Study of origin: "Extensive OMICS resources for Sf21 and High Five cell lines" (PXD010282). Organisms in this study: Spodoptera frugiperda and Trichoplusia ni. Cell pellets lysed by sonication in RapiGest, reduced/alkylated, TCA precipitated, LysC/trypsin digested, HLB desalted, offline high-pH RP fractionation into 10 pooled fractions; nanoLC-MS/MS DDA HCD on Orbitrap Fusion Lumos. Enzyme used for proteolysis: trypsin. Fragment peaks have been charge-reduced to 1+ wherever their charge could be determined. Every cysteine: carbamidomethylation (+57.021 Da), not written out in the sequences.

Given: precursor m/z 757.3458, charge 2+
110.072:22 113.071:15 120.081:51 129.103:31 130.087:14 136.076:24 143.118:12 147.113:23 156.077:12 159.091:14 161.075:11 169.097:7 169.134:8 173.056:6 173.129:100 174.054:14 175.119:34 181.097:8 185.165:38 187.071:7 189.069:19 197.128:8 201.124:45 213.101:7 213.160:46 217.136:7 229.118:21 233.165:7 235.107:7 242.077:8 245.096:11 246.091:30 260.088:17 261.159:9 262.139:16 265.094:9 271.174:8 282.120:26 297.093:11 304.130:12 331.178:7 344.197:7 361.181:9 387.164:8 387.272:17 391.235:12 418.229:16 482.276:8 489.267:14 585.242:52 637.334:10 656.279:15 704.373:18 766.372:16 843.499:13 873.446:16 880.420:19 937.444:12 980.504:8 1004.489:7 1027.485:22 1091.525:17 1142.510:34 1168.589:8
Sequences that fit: {"GMGLSMGMM(ox)LAGVDK": "60%", "GMGLSMGM(ox)MLAGVDK": "40%"}
The site of the modification is ambiguous.
Neutral mass: 1512.677 Da
Annotated peaks, taking the likeliest candidate: {"y(1)": 147.113, "y(2)": 262.139, "y(4)": 418.229, "y(5)": 489.267, "y(8)": 880.420, "y(9)": 937.444, "b(2)": 189.069, "b(3)": 246.091, "y(1)-H2O": 129.103, "y(1)-NH3": 130.087, "y(9)-CH4SO": 873.446, "y(10)-CH4SO": 1004.489, "y(11)-CH4SO": 1091.525, "a(2)": 161.075}